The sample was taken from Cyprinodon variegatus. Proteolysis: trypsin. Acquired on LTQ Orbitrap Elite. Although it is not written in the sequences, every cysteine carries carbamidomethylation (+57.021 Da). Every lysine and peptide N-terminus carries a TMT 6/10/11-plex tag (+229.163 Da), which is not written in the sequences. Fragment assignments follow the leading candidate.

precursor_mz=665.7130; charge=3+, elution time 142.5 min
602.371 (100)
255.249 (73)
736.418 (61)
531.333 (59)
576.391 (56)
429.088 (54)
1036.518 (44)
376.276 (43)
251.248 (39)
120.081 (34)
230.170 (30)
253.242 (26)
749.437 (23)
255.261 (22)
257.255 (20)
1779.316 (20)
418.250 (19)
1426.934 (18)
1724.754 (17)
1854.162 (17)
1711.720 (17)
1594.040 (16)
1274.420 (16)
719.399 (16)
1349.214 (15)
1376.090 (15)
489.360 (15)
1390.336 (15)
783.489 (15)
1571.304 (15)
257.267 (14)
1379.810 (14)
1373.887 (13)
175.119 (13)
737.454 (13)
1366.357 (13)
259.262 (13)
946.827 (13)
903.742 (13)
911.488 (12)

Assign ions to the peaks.
imm F 120.08
intact tag 230.17
y1 376.28
b2 418.25
y2 489.36
b3 531.33
y3 576.39
b4 602.37
b5 749.44
b8 1036.52

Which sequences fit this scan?
STIAFGDDLGNVSLK - 0.99